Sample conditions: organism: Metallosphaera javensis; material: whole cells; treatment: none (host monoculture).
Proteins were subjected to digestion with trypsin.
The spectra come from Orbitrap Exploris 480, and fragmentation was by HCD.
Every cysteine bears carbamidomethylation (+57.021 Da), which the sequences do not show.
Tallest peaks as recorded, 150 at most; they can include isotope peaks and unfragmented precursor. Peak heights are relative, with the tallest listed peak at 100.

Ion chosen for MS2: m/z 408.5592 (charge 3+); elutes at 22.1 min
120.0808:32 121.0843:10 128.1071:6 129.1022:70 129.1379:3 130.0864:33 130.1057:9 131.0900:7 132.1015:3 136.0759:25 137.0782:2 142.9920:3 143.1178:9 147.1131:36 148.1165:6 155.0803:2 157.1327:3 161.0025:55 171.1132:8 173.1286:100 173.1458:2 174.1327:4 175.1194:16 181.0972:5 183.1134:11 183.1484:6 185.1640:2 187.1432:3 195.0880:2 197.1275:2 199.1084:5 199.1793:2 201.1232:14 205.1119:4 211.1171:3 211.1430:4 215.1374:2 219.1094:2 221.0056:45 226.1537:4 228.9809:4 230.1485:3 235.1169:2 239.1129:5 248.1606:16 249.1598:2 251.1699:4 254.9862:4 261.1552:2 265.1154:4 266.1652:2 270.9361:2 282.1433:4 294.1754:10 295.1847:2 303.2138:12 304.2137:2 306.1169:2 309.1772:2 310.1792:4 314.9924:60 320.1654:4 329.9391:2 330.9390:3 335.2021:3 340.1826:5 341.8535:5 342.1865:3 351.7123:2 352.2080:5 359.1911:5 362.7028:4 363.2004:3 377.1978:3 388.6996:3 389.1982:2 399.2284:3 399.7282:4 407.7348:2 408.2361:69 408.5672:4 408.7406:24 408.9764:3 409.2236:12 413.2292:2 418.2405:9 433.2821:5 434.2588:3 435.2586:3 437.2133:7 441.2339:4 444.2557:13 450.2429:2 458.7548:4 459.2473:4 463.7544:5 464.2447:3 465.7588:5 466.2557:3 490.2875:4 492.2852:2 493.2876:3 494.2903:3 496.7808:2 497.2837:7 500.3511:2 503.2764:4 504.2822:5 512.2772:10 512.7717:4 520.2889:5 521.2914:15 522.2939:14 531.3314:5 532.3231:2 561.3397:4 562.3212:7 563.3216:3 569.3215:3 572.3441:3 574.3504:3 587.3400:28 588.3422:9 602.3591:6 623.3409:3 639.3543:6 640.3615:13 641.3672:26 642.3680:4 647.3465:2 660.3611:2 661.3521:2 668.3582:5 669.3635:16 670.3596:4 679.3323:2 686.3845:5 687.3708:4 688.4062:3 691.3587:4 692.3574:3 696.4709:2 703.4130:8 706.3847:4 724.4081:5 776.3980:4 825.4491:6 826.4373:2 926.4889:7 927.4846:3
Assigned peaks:
147.11	y1 +K
248.16	y2 +T
377.20	y3 +E
490.29	y4 +I
587.34	y5 +P
294.18	y5++
724.41	y6 +H
362.70	y6++
825.45	y7 +T
413.23	y7++
926.49	y8 +T
463.75	y8++
512.28	y9++ +P
341.85	y9+++
201.12	b2 +SI
399.23	b4 +PT
129.10	y1-H2O
130.09	y1-NH3
230.15	y2-H2O
359.19	y3-H2O
706.38	y6-H2O
503.28	y9-H2O++
183.11	b2-H2O
173.13	a2
437.21	int PTTH
441.23	int PIET
130.11	y1-H2O M+1
131.09	y1-NH3 M+1
148.12	y1 M+1
174.13	a2 M+1
342.19	y9+++ M+1
588.34	y5 M+1
927.48	y8 M+1
Candidate peptides:
  SIPTTHPIETK, probability 0.99
Modified residues: none
Molecular formula: C54H90N14O18
Precursor error: +0.0 ppm
Backbone bonds with an ion: 9 of 10
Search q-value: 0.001
Neutral mass: 1222.656 Da
Cleavage: one end was not made by the enzyme
Order not shown by the fragments: S1-I2